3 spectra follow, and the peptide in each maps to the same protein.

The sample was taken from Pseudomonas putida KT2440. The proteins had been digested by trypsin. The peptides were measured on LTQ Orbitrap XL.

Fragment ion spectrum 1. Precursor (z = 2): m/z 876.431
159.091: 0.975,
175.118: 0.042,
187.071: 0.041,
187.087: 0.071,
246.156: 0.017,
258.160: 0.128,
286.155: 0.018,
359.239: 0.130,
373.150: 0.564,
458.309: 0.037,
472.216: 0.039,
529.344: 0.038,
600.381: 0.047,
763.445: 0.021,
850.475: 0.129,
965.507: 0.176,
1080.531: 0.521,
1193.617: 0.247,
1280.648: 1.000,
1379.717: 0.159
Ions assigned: 159.091 immonium W, 175.118 y1, 187.071 b2, 246.156 y2, 258.160 int WV-CO, 286.155 int WV, 359.239 y3, 373.150 b3, 458.309 y4, 472.216 b4, 529.344 y5, 600.381 y6, 763.445 y7, 850.475 y8, 965.507 y9, 1080.531 y10, 1193.617 y11, 1280.648 y12, 1379.717 y13
Peptide: GEWVSLDDSYAAVLAR
Estimated probability: 0.99

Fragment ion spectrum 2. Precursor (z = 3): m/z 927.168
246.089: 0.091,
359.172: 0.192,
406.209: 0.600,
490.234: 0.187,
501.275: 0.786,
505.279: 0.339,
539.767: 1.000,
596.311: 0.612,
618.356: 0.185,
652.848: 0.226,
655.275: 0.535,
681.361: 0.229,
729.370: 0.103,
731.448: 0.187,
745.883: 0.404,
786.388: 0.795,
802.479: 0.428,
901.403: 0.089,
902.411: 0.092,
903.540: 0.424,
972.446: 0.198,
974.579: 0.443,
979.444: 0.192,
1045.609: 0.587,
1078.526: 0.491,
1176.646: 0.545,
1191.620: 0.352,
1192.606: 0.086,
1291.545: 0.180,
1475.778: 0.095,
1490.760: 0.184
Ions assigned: 359.172 int VGAM, 406.209 y4, 490.234 b8²⁺, 505.279 y5, 539.767 b9²⁺, 596.311 b10²⁺, 618.356 y6, 652.848 b11²⁺, 655.275 b5, 681.361 b12²⁺, 731.448 y7, 745.883 b13²⁺, 802.479 y8, 903.540 y9, 974.579 y10, 979.444 b8, 1045.609 y11, 1078.526 b9, 1176.646 y12, 1191.620 b10, 1475.778 y15, 1490.760 b13
Peptide: HEYPQPVQVLLGELMAATALLVGAMK
Estimated probability: 0.99

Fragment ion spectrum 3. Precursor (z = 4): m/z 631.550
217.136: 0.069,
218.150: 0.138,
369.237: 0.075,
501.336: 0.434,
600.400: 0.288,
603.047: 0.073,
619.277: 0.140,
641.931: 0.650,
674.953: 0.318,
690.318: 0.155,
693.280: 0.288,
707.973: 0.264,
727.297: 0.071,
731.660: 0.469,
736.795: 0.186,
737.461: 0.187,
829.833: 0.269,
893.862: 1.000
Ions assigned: 218.150 y2, 369.237 y7²⁺, 501.336 y5, 600.400 y6, 641.931 b15³⁺, 674.953 b16³⁺, 693.280 b11²⁺, 707.973 b17³⁺, 727.297 b6, 731.660 b18³⁺, 736.795 b12²⁺, 737.461 y7, 829.833 b13²⁺, 893.862 b14²⁺
Peptide: DRQPDDEEREDSWQHVVALAK
Estimated probability: 0.99

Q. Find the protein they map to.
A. 33 kDa chaperonin (hslO, Q88R81).

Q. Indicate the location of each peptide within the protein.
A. GEWVSLDDSYAAVLAR (22-37), HEYPQPVQVLLGELMAATALLVGAMK (38-63), DRQPDDEEREDSWQHVVALAK (178-198).

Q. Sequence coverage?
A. Residue count: 63 covered of 299 total (21%).